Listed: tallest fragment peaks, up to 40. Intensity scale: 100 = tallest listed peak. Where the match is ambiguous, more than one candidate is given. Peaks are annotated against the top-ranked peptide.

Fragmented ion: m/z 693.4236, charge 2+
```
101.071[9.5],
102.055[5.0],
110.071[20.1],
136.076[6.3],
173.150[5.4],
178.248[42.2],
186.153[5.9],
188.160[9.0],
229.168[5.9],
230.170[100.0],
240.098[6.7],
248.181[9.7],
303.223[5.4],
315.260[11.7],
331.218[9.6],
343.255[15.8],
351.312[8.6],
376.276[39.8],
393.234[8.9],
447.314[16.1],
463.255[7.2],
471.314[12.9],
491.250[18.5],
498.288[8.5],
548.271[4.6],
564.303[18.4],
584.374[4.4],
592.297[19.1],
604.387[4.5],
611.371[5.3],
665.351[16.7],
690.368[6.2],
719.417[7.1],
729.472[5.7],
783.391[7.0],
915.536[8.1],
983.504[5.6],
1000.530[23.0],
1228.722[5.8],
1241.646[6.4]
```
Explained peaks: intact tag = 230.17, y1 = 376.28, b1 = 343.26, b2 = 471.31, a1 = 315.26, immonium Q = 101.07, y6 = 915.54, y4 = 719.42, immonium E = 102.06
Sequence: (+229.16)-IQPVEVDK(+229.16) (almost certain)
Error: -0.4 ppm
Intensity explained: 39%
Bond coverage: 4 of 7
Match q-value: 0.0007
Source protein: Glycine dehydrogenase (decarboxylating), mitochondrial (GLDC, P23378)
Residues: 665-672
Protein's organism: Homo sapiens
Observed mass: 1384.833 Da
Residues the ladder does not order: P3-V4, E5-D7

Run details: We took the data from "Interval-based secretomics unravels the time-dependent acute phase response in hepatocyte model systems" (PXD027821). Origin (species): Homo sapiens. Sample details: material: secretome (cell culture supernatant). Proteins were subjected to digestion with trypsin. MS/MS acquired on Q Exactive.